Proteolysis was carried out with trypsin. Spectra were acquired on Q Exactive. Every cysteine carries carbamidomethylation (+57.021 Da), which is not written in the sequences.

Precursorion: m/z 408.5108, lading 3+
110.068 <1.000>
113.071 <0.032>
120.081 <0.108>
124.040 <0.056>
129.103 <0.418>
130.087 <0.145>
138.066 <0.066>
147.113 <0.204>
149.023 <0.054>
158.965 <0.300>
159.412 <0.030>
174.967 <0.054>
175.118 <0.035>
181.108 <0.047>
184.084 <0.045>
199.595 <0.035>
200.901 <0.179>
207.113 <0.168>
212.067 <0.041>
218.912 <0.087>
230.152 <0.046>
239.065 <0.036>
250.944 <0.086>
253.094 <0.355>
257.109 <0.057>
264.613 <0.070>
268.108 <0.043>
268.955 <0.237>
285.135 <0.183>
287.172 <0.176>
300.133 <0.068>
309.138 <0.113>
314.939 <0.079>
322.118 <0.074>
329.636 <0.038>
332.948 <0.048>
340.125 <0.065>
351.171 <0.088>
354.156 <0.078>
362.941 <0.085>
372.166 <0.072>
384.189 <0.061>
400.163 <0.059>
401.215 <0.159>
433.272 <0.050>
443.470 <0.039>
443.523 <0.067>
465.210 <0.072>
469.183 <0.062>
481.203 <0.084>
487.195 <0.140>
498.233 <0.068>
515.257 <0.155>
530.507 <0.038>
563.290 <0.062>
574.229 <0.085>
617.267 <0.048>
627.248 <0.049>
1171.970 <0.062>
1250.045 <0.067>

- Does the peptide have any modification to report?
  Yes, as follows: oxidation on M10.

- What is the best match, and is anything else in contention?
  SFHDSANNGM(+15.99)K [99%]

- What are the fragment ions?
  imm F 120.08, y1-H2O 129.10, y1-NH3 130.09, y1 147.11, a2 207.11, y2-CH4SO 230.15, y3-CH4SO 287.17, y3 351.17, b3-H2O 354.16, b3 372.17, y4-CH4SO 401.22, y4 465.21, b4-H2O 469.18, b4 487.20, y5-CH4SO 515.26, b5 574.23, b6-H2O 627.25

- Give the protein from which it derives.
  ABC transporter substrate-binding protein PnrA-like domain-containing protein (HMPREF9195_01189, A0AA87NRV4, Treponema medium), residues 45 to 55.